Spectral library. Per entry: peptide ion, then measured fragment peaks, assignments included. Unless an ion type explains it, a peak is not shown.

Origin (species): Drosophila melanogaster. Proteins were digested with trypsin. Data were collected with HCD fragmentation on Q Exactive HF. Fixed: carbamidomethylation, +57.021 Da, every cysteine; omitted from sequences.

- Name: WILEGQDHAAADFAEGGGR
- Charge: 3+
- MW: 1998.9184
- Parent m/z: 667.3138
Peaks
1273.548	0.08 y13
1158.525	0.13 y12
1021.471	0.32 y11
950.432	0.41 y10
907.419	0.08 y18++
879.393	0.24 y9
850.884	0.48 y17++
841.878	0.06 y17-H2O++
808.356	0.18 y8
794.348	0.20 y16++
785.341	0.10 y16-H2O++
729.819	0.16 y15++
693.332	0.32 y7
579.770	0.14 y12++
546.262	0.12 y6
475.229	0.10 y5
346.183	0.20 y4
300.172	0.16 b2
272.176	1.00 a2
253.092	0.05 int. DH
243.133	0.08 int. LE
215.139	0.05 int. LE-CO
209.103	0.07 int. HA
175.119	0.09 y1
159.092	0.36 immonium W
Assignment confidence: firm